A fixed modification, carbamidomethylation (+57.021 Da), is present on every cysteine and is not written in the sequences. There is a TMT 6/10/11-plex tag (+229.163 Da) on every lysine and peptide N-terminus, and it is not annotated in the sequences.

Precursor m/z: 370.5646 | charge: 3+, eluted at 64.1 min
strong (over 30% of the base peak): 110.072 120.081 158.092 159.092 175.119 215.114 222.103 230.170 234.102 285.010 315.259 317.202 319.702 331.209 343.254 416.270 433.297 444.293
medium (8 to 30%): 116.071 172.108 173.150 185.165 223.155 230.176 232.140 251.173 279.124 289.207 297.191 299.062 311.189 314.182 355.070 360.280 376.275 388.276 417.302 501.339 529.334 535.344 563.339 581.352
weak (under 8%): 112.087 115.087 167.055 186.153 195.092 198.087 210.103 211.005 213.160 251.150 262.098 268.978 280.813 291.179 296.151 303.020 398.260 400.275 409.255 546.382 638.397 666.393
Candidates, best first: {"LWHLVGR": "99%"}
Calculated monoisotopic mass: 1108.6708 Da; Mass error: +1.0 ppm; Matched intensity: 44%; Bonds covered: 6 of 6; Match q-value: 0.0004; Species: Homo sapiens; Observed mass: 1108.672 Da
Peaks accounted for:
175.119,y1 +R
232.140,y2 +G
331.209,y3 +V
444.293,y4 +L
581.352,y5 +H
291.179,y5(2+)
343.254,b1 +L
529.334,b2 +W
666.393,b3 +H
158.092,y1-NH3
215.114,y2-NH3
314.182,y3-NH3
315.259,a1
501.339,a2
638.397,a3
110.072,imm. H
112.087,imm. R-NH3
159.092,imm. W
230.170,cleaved tag

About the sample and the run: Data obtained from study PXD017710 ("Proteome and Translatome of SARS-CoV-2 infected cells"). This sample is of Homo sapiens origin. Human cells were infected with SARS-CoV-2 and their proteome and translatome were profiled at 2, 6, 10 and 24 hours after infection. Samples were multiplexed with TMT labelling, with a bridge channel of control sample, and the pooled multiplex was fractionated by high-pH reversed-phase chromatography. Methanol/chloroform precipitation, urea lysis, LysC/trypsin digestion, C18 SepPak desalting, TMT labelling, pooling, high-pH reversed-phase fractionation (8 fractions); Q Exactive HF. Sample details: run type: fraction series; material: cells; fraction: 8. The digestion used trypsin. Run on Q Exactive HF, fragmented with HCD.